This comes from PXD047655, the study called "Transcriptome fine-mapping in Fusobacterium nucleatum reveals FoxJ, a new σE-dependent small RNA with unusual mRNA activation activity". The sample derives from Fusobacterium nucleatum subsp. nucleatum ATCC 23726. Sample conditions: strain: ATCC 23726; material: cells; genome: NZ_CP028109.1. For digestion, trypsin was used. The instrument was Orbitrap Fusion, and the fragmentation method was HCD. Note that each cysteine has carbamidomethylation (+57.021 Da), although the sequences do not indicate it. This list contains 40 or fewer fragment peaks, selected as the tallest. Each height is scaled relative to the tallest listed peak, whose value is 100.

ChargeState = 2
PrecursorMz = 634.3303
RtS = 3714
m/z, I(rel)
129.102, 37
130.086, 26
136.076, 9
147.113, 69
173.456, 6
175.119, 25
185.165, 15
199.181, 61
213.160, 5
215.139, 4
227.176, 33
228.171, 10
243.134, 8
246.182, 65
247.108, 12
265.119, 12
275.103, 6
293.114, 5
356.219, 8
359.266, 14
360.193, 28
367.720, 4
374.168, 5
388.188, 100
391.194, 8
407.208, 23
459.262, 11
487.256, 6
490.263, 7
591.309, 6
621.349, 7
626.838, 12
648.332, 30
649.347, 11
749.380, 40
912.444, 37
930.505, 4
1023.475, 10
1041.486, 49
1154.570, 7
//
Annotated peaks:
175.119	y1 +R
391.194	y3 +SE
490.263	y4 +V
591.309	y5 +T
648.332	y6 +G
749.380	y7 +T
912.444	y8 +Y
1041.486	y9 +E
1154.570	y10 +L
227.176	b2 +LL
356.219	b3 +E
374.168	y3-NH3
1023.475	y9-H2O
199.181	a2
215.139	int. LE-CO
243.134	int. LE
247.108	int. YT-H2O
265.119	int. YT
275.103	int. EY-H2O
293.114	int. EY
136.076	imm Y
Assignment: LLEYTGTVSER
Chance of being right: 0.99
Modifications: none; Chemical formula: C55H90N14O20; Calculated mass: 1266.6456 Da; Backbone bonds with an ion: 9 of 10; Protein match: Elongation factor 4 (lepA, Q8RFD1); Protein positions: 30-40; Observed mass: 1266.646 Da